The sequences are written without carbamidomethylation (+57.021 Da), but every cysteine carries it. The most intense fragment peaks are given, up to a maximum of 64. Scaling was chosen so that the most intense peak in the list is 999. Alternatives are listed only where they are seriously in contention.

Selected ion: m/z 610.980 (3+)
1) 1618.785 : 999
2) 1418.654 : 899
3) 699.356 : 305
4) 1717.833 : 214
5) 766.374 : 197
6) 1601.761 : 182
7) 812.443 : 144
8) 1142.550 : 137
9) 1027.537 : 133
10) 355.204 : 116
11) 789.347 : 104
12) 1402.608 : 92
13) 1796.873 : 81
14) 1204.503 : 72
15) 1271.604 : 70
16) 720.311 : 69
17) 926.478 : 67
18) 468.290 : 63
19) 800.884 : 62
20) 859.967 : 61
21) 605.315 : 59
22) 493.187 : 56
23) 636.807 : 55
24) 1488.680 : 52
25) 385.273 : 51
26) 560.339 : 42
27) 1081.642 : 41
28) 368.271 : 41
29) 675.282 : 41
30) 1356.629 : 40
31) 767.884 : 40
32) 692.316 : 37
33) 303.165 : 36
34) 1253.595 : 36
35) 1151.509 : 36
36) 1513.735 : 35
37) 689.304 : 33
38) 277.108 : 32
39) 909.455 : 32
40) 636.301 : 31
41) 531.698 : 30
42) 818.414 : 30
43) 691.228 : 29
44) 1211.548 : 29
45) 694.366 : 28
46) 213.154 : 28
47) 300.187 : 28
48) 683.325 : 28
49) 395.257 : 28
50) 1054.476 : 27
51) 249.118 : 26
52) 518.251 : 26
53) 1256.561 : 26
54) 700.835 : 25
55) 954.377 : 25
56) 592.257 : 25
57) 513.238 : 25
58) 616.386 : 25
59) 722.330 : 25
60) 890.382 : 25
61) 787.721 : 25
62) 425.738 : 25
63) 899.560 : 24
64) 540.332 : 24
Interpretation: LVSLFEDTNLCAIHAK - 99%
Chemical formula: C81H131N21O25S
Calculated monoisotopic mass: 1829.9346 Da
Explained intensity: 72%
Source protein: Histone H3 (PDIGIT_LOCUS8079, A0A9W4UFY5)
Location: 101-116
Observed mass: 1829.918 Da
Termini: one end was not made by the enzyme
Annotated peaks:
1) 1618.785 : 999 [y14]
2) 1418.654 : 899 [y12]
3) 699.356 : 305 [y6]
4) 1717.833 : 214 [y15]
5) 766.374 : 197 [y13^2]
6) 1601.761 : 182 [y14-NH3]
7) 812.443 : 144 [y7]
8) 1142.550 : 137 [y10]
9) 1027.537 : 133 [y9]
10) 355.204 : 116 [y3]
11) 789.347 : 104 [?]
12) 1402.608 : 92 [?]
13) 1796.873 : 81 [?]
14) 1204.503 : 72 [?]
15) 1271.604 : 70 [y11]
16) 720.311 : 69 [?]
17) 926.478 : 67 [y8]
18) 468.290 : 63 [y4]
19) 800.884 : 62 [y14-H2O^2]
20) 859.967 : 61 [?]
21) 605.315 : 59 [precursor-NH3^3]
22) 493.187 : 56 [internal FEDT]
23) 636.807 : 55 [?]
24) 1488.680 : 52 [?]
25) 385.273 : 51 [?]
26) 560.339 : 42 [b5]
27) 1081.642 : 41 [?]
28) 368.271 : 41 [?]
29) 675.282 : 41 [?]
30) 1356.629 : 40 [?]
31) 767.884 : 40 [?]
32) 692.316 : 37 [?]
33) 303.165 : 36 [?]
34) 1253.595 : 36 [y11-H2O]
35) 1151.509 : 36 [?]
36) 1513.735 : 35 [y13-H2O]
37) 689.304 : 33 [?]
38) 277.108 : 32 [?]
39) 909.455 : 32 [y8-NH3]
40) 636.301 : 31 [y11^2]
41) 531.698 : 30 [?]
42) 818.414 : 30 [?]
43) 691.228 : 29 [?]
44) 1211.548 : 29 [?]
45) 694.366 : 28 [?]
46) 213.154 : 28 [b2]
47) 300.187 : 28 [b3]
48) 683.325 : 28 [?]
49) 395.257 : 28 [b4-H2O]
50) 1054.476 : 27 [?]
51) 249.118 : 26 [?]
52) 518.251 : 26 [?]
53) 1256.561 : 26 [?]
54) 700.835 : 25 [y12-H2O^2]
55) 954.377 : 25 [?]
56) 592.257 : 25 [?]
57) 513.238 : 25 [?]
58) 616.386 : 25 [?]
59) 722.330 : 25 [?]
60) 890.382 : 25 [?]
61) 787.721 : 25 [?]
62) 425.738 : 25 [?]
63) 899.560 : 24 [?]
64) 540.332 : 24 [?]

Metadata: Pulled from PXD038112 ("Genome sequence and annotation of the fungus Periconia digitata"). Organism: Periconia digitata. The sample: strain: Y3 (CNCM I-4278); material: mycelium. Proteins were cut into peptides with trypsin. Spectra were acquired on timsTOF Pro.